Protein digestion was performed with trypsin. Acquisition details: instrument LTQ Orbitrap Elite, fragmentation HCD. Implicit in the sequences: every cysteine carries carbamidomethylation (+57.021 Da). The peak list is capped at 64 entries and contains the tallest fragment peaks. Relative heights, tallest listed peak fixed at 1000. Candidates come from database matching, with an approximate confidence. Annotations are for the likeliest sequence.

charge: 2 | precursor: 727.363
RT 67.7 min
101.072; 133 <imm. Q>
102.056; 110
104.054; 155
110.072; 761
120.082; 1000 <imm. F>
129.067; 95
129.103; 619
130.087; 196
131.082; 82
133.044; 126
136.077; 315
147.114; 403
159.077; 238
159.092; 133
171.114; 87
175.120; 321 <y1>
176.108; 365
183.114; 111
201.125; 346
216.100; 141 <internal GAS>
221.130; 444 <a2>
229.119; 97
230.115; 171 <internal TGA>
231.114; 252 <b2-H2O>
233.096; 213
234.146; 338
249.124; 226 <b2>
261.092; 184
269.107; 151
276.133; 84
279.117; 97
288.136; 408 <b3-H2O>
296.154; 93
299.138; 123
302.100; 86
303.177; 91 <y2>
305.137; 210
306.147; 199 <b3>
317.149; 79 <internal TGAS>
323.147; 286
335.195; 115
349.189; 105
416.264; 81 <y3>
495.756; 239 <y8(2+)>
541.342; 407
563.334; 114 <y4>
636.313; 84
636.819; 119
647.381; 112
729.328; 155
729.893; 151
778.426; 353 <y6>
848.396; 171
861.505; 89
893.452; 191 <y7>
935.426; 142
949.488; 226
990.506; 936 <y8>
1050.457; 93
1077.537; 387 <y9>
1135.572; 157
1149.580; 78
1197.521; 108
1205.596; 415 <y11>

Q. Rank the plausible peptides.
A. FTGASPDSQFLQR
ID confidence: 0.99

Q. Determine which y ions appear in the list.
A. y1, y2, y3, y4, y6, y7, y8, y9 and y11.

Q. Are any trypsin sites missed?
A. No, none.